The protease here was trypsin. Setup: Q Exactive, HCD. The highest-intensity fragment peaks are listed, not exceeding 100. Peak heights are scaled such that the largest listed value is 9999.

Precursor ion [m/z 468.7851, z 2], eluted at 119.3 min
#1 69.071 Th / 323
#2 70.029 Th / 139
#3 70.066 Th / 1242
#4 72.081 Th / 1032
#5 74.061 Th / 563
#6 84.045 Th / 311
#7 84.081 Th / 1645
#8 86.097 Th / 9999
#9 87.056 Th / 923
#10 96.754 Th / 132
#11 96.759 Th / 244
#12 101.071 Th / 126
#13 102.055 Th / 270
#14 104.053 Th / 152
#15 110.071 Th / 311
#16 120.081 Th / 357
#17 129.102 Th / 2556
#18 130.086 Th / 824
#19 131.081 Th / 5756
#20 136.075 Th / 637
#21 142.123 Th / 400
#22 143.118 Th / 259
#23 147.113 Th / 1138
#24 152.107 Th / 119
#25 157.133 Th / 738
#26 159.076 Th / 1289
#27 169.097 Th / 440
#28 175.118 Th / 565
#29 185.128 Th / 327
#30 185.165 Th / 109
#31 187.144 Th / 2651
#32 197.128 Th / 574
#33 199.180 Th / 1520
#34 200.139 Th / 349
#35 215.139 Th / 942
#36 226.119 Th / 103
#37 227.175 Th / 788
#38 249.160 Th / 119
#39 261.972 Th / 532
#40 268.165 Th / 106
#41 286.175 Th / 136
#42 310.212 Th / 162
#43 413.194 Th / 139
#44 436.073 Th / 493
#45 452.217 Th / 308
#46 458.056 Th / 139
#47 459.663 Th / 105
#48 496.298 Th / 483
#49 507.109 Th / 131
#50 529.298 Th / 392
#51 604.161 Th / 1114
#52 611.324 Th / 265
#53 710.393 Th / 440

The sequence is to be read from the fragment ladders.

The precursor is at m/z 468.7851, its charge is 2+, and its neutral mass is 935.556 Da.

Start at 19.018 (water plus a proton) and follow the y series from the C-terminus:
y1 175.118: +156.100 = R
y ion 496.298: +321.180 = residues left unassigned
y ion 611.324: +115.026 = D
y ion 710.393: +99.069 = V
How far from the last y ion to MH+? 226.17 = tentatively L/I + L/I

Reading, N- to C-terminus: <226.17>VD<321.180>R (unresolved stretches are given as masses).

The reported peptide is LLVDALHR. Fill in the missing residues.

The gap of 226.17 is LL, calculated 226.168.
The gap of 321.180 is ALH, calculated 321.180.
Calculated mass 935.555 Da; observed 935.556 Da.

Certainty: very likely
Identified fragments: 72.081 imm V, 86.097 imm L/I, 110.071 imm H, 175.118 y1, 199.180 a2, 227.175 b2, 496.298 y4, 611.324 y5, 710.393 y6